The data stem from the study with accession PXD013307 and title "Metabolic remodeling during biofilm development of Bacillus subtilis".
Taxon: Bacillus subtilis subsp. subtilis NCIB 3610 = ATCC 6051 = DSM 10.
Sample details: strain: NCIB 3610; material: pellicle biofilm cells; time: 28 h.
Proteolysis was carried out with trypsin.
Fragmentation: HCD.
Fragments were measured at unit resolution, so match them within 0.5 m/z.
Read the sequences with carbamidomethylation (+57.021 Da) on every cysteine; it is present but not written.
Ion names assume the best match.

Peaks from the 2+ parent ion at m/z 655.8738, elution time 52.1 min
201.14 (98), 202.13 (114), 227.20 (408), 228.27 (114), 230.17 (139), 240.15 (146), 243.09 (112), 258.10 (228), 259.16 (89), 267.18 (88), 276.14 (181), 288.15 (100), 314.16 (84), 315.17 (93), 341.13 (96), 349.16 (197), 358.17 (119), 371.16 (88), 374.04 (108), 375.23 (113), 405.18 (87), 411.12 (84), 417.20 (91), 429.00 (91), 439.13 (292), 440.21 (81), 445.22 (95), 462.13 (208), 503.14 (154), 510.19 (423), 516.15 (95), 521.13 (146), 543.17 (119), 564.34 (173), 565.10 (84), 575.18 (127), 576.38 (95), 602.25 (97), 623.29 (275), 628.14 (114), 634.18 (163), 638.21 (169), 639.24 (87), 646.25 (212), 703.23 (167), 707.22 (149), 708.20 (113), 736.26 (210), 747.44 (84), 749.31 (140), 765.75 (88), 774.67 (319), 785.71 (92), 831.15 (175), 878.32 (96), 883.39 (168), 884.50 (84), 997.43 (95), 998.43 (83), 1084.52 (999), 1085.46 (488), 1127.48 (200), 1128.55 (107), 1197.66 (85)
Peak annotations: y2 +EK = 276.14; y3 +Y = 439.13; y4 +A = 510.19; y5 +L = 623.29; y6 +L = 736.26; y7 +F = 883.39; y8 +N = 997.43; y9 +S = 1084.52; y10 +I = 1197.66; b2 +LI = 227.20; b3 +S = 314.16; b5 +NF = 575.18; y2-H2O = 258.10; b4-NH3 = 411.12; y3 M+1 = 440.21; y7 M+1 = 884.50; y9 M+1 = 1085.46
Proposed sequence: LISNFLLAYEK (almost certain)
Mods: none | Formula: C63H99N13O17 | Calculated mass: 1309.7282 Da | Precursor mass error: +3.7 ppm | Share of listed intensity explained: 42% | Measured neutral mass: 1309.733 Da | Stretches of unproven order: E10-K11